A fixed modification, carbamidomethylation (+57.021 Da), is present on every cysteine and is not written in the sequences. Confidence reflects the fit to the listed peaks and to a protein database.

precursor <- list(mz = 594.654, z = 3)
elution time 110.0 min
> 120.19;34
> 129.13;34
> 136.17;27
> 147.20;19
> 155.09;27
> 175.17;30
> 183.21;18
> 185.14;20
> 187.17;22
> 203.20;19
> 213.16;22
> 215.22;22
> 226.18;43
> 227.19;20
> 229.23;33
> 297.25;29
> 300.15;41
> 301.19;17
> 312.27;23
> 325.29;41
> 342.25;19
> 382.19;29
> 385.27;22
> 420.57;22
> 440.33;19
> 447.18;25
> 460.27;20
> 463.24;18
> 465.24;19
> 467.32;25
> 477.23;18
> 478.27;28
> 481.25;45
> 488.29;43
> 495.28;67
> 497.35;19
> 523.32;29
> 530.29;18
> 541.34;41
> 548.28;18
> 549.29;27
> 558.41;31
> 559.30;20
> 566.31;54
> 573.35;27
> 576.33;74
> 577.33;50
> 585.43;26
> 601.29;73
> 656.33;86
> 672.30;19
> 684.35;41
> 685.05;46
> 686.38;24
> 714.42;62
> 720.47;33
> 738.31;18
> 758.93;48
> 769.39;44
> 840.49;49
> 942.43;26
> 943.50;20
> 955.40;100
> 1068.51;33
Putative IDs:
  PGAVYLLIDAIDTQHR: 0.99
Monoisotopic mass: 1780.9472 Da
Cleavage: one end was not made by the enzyme
Stretches of unproven order: P1-G2
Peak labels:
> 120.19;34 (n/a)
> 129.13;34 (n/a)
> 136.17;27 (immonium Y)
> 147.20;19 (n/a)
> 155.09;27 (b2)
> 175.17;30 (y1)
> 183.21;18 (n/a)
> 185.14;20 (n/a)
> 187.17;22 (n/a)
> 203.20;19 (n/a)
> 213.16;22 (n/a)
> 215.22;22 (n/a)
> 226.18;43 (b3)
> 227.19;20 (n/a)
> 229.23;33 (n/a)
> 297.25;29 (a4)
> 300.15;41 (n/a)
> 301.19;17 (n/a)
> 312.27;23 (y2)
> 325.29;41 (b4)
> 342.25;19 (n/a)
> 382.19;29 (n/a)
> 385.27;22 (y6++)
> 420.57;22 (n/a)
> 440.33;19 (y3)
> 447.18;25 (n/a)
> 460.27;20 (a5)
> 463.24;18 (n/a)
> 465.24;19 (n/a)
> 467.32;25 (n/a)
> 477.23;18 (n/a)
> 478.27;28 (y8++)
> 481.25;45 (n/a)
> 488.29;43 (b5)
> 495.28;67 (n/a)
> 497.35;19 (n/a)
> 523.32;29 (y4-H2O)
> 530.29;18 (n/a)
> 541.34;41 (y4)
> 548.28;18 (n/a)
> 549.29;27 (n/a)
> 558.41;31 (n/a)
> 559.30;20 (n/a)
> 566.31;54 (n/a)
> 573.35;27 (a6)
> 576.33;74 (n/a)
> 577.33;50 (n/a)
> 585.43;26 (n/a)
> 601.29;73 (b6)
> 656.33;86 (y5)
> 672.30;19 (n/a)
> 684.35;41 (n/a)
> 685.05;46 (n/a)
> 686.38;24 (n/a)
> 714.42;62 (b7)
> 720.47;33 (n/a)
> 738.31;18 (n/a)
> 758.93;48 (n/a)
> 769.39;44 (y6)
> 840.49;49 (y7)
> 942.43;26 (b9)
> 943.50;20 (n/a)
> 955.40;100 (y8)
> 1068.51;33 (y9)

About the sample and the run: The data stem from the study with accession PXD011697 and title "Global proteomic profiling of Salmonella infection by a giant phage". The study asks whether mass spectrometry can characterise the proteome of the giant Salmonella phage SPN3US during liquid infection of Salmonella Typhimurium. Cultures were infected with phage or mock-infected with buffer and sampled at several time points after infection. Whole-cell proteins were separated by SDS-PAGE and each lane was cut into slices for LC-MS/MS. Sample conditions: organism: Salmonella enterica serovar Typhimurium; material: cells; medium: M9CA medium with glucose. Digestion of the proteins employed trypsin. The instrument in this experiment was Orbitrap Fusion Lumos. Fragments were measured at unit resolution, so match them within 0.5 m/z.